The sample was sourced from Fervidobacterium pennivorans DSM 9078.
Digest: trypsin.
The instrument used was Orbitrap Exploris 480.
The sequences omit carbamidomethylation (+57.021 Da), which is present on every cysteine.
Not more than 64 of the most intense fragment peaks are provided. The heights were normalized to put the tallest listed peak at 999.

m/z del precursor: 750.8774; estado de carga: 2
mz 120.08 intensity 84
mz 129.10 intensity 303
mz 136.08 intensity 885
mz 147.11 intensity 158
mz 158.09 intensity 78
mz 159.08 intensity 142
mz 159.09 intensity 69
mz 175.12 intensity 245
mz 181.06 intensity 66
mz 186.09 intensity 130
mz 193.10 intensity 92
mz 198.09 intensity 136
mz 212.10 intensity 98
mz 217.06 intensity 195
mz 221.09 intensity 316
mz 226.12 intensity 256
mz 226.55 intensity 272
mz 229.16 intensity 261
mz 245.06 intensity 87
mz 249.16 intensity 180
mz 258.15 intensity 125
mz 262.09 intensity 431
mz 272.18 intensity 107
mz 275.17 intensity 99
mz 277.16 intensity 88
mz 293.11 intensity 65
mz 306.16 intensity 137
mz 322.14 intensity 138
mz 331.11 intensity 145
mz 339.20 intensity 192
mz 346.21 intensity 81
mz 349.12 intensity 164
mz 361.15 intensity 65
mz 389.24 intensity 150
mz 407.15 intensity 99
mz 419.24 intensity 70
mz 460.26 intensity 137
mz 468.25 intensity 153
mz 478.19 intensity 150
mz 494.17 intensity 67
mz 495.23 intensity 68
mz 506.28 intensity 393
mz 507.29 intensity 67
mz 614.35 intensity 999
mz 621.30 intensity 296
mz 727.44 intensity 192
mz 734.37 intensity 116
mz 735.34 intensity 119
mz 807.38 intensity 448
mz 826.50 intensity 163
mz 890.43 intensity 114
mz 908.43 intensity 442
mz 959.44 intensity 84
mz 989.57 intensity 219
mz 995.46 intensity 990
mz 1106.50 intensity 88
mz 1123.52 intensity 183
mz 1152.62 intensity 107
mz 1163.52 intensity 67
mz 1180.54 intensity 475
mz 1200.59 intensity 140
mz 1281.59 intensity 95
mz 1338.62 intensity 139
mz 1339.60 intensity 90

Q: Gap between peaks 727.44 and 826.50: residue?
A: Observed 99.06, residue mass 99.07, matched to valine (V).

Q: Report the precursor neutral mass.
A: In daltons, 1499.740, from (m/z − 1.00728) × 2.

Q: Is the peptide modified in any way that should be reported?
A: Yes. Modification list: oxidation on M1.

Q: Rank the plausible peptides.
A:
1. M[Oxidation]NSYYVIPQIEK, 0.90

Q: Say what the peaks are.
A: 147.11 = y_1, 389.24 = y_3, 614.35 = y_5, 727.44 = y_6, 826.50 = y_7, 989.57 = y_8, 262.09 = b_2, 349.12 = b_3, 129.10 = y_1-H2O, 258.15 = y_2-H2O, 198.09 = b_2-CH4SO, 245.06 = b_2-NH3, 331.11 = b_3-H2O, 494.17 = b_4-H2O, 339.20 = int IPQ, 468.25 = int PQIE, 136.08 = immonium Y
Probably mixed in: YGTGQSTWDSIMR, 2+, precursor 751.34. Ions: 175.12 = y_1, 221.09 = b_2, 306.16 = y_2, 322.14 = b_3, 419.24 = y_3, 506.28 = y_4, 621.30 = y_5, 807.38 = y_6, 908.43 = y_7, 995.46 = y_8, 1123.52 = y_9, 1180.54 = y_10, 1281.59 = y_11, 1338.62 = y_12